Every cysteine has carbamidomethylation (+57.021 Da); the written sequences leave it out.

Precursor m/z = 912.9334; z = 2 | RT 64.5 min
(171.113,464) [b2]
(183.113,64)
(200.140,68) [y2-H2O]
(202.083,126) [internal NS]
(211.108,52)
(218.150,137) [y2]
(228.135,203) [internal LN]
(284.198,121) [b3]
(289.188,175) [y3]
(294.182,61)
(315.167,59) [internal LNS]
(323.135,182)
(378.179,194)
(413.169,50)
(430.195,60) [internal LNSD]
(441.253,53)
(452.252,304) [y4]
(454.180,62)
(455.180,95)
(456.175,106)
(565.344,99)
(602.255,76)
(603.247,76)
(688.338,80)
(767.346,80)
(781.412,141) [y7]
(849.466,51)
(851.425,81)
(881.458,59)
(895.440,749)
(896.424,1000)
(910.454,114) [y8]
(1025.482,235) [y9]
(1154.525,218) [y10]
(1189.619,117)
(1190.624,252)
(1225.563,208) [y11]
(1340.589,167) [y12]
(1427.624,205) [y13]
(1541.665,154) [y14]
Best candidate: AVLNSDAEDESEIYAAK - 0.99
Formula: C77H121N19O32; Calculated monoisotopic mass: 1823.8425 Da; Precursor error: +5.3 ppm; Intensity explained: 46%; Bond coverage: 12 of 16; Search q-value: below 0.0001; Precursor neutral mass: 1823.852 Da

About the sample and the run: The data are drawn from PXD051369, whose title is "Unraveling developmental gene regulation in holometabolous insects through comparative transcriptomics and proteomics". organism=Bombyx mori. Experimental condition: material: whole animal; time: pupa, day 3 post-pupation; stage: pupa. Cleaved with trypsin. Instrument: Orbitrap Exploris 480 (fragmentation by HCD).